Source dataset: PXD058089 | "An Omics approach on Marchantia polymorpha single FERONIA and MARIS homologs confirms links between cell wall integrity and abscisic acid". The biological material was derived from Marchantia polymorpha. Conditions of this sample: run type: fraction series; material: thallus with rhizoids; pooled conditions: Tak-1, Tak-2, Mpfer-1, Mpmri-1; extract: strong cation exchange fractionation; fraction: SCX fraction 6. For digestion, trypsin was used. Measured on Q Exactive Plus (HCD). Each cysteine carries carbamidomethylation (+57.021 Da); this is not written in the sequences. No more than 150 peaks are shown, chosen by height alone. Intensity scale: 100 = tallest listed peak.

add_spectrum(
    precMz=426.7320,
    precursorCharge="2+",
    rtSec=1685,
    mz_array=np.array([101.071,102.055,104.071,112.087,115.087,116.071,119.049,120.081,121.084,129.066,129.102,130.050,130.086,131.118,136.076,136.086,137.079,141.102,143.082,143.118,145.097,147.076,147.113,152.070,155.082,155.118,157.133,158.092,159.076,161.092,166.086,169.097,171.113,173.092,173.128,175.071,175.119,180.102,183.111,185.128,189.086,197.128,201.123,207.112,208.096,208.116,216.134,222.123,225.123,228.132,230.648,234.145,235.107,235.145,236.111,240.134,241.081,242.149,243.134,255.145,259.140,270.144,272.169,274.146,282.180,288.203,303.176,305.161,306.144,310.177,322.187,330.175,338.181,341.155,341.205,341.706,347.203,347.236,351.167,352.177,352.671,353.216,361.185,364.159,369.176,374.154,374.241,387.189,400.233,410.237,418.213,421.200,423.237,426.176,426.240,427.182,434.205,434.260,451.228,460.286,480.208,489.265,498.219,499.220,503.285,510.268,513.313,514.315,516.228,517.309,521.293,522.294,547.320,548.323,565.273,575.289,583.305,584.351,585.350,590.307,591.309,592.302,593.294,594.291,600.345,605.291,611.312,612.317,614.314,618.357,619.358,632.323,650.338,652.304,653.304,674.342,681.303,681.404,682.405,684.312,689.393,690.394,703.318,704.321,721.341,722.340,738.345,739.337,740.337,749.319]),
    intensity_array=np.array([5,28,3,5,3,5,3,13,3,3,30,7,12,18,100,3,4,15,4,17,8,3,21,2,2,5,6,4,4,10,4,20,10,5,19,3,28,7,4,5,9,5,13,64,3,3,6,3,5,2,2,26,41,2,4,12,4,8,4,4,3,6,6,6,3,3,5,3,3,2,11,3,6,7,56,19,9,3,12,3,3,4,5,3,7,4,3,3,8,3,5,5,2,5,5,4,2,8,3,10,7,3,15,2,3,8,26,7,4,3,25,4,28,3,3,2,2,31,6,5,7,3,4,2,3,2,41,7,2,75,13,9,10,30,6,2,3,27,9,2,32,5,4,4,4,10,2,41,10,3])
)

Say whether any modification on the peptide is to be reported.
No reportable modification.

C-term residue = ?
Arginine, i.e. R.

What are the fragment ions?
y1+ +R = 175.12 | y3+ +AT = 347.20 | y4+ +I = 460.29 | y4++ = 230.65 | y5+ +S = 547.32 | y6+ +A = 618.36 | y7+ +A = 689.39 | b2+ +YA = 235.11 | b3+ +A = 306.14 | y1-NH3+ = 158.09 | y2-NH3+ = 259.14 | y3-NH3+ = 330.18 | y6-H2O+ = 600.35 | a2+ = 207.11 | Imm-R-NH3 = 112.09 | Imm-Y = 136.08 | Imm-Y isotope = 137.08 | a2+ isotope = 208.12 | b2+ isotope = 236.11 | y5+ isotope = 548.32 | y6+ isotope = 619.36 | y7+ isotope = 690.39

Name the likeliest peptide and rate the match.
1. YAASIATR	99%
Probably co-isolated: VAPAIQPR (2+, m/z 426.26): b2+ = 171.11 | y2+ = 272.17 | y3+ = 400.23 | y4+ = 513.31 | y5+ = 584.35 | y6+ = 681.40